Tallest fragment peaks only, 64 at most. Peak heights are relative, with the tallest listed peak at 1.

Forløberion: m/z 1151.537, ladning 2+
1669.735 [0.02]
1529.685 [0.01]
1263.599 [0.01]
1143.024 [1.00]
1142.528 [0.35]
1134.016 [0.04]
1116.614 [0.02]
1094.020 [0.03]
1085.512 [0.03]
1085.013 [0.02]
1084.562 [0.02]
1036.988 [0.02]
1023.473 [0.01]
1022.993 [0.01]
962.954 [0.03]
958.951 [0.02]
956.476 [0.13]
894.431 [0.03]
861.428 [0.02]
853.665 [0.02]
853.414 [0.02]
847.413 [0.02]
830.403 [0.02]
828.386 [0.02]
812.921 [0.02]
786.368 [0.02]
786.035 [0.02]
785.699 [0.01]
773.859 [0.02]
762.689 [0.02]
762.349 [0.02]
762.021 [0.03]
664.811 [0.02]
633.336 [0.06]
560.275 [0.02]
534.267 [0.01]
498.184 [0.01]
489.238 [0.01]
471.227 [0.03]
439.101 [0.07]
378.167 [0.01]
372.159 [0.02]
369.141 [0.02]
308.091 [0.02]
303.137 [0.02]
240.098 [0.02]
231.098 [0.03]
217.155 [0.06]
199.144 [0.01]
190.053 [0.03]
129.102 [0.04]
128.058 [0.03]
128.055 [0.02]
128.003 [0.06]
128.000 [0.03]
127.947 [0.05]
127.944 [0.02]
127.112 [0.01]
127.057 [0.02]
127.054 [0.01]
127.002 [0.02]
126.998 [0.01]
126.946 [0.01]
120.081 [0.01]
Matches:
1. QQEEQLGPEESREEVRFPD | very strong, 99%
Molecular formula: C96H148N28O38
Monoisotopic mass: 2301.0509 Da
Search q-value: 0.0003
Protein match: Secretogranin-1 (Chgb, P16014)
Location: 483-501
Protein's organism: Mus musculus
Peak identities: 231.098 -> y2 | 378.167 -> y3 | 534.267 -> y4 | 633.336 -> y5 | 1263.599 -> y10 | 773.859 -> y13^2 | 830.403 -> y14^2 | 894.431 -> y15^2 | 958.951 -> y16^2 | 1023.473 -> y17^2 | 1669.735 -> b14 | 962.954 -> b16^2 | 1085.013 -> b18^2 | 1529.685 -> y13-NH3 | 240.098 -> b2-NH3 | 369.141 -> b3-NH3 | 498.184 -> b4-NH3 | 1142.528 -> precursor-H2O^2 | 1143.024 -> precursor-NH3^2 | 120.081 -> imm. F | 1085.512 -> b18^2 isotope

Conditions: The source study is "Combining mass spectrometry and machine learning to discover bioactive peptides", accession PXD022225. Sample organism: Mus musculus. The sample: material: brain; strain: C57BL/KS; genotype: Lepr db/+; health: lean control; time: age 15 weeks. Sample preparation did not include digestion with a protease. Fragmentation | HCD.